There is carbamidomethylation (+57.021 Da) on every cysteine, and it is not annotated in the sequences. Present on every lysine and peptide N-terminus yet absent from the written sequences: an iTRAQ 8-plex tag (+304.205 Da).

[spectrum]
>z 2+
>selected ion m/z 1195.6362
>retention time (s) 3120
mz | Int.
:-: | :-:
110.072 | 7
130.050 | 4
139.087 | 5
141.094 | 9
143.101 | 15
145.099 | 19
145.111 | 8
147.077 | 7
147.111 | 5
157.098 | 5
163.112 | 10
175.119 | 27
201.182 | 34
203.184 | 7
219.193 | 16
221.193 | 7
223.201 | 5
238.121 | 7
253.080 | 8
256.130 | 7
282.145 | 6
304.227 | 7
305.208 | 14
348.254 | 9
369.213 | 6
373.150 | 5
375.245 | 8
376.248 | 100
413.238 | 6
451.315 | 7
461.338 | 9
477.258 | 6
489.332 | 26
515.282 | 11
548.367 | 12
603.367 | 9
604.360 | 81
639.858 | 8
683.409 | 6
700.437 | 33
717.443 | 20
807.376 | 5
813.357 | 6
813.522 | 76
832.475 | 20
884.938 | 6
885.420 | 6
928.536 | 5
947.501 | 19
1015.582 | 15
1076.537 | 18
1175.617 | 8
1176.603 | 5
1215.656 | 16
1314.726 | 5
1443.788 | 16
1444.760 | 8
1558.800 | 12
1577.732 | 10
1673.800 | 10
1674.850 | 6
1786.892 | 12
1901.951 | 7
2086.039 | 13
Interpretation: AIDLDDEVAESDIPTTIIR
Posterior probability: 99%
PTMs: only the fixed ones; Formula: C96[13C]7H172N25[15N]O38; Monoisotopic mass: 2389.2531 Da; Error: +2.0 ppm; Intensity explained: 63%; Bond coverage: 13 of 18; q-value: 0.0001; Precursor neutral mass: 2389.258 Da; Cleavage: one end was not made by the enzyme
What each peak is: 175.119: y1, 348.254: a1, 376.248: b1, 413.238: int IPTT, 461.338: a2, 489.332: b2, 604.360: b3, 683.409: y6-NH3, 700.437: y6, 717.443: b4, 813.522: y7, 832.475: b5, 884.938: y16-H2O++, 928.536: y8, 947.501: b6, 1015.582: y9, 1076.537: b7, 1175.617: b8, 1215.656: y11, 1314.726: y12, 1443.788: y13, 1558.800: y14, 1577.732: b12, 1673.800: y15, 1786.892: y16, 1901.951: y17

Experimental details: Sample species: Penaeus vannamei. Recorded for this sample: material: hepatopancreas; treatment: white spot syndrome virus infection; time: 12 h post infection. Proteins were subjected to digestion with trypsin. MS used: Q Exactive HF.